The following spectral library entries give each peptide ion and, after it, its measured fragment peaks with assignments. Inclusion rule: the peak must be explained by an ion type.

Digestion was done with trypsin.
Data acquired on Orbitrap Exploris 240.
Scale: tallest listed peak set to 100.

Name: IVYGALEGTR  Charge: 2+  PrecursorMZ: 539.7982
175.119/17 y1;185.165/60 a2;213.160/28 b2;292.130/12 internal YGA;333.187/14 y3;462.229/12 y4;575.315/16 y5;646.353/18 y6;703.373/47 y7;866.438/100 y8
965.510/14 y9
Est. probability: 0.99

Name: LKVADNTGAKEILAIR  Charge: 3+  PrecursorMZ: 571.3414
175.119/65 y1;288.202/28 y2;341.256/16 b3;359.241/22 y3;584.342/20 y11-H2O(2+);650.864/21 y12(2+);677.870/68 y13-NH3(2+);686.383/80 y13(2+);714.454/23 y6;725.393/58 b7-NH3
735.917/100 y14(2+);799.426/39 b8;842.546/36 y7;970.601/29 y9
Est. probability: 0.99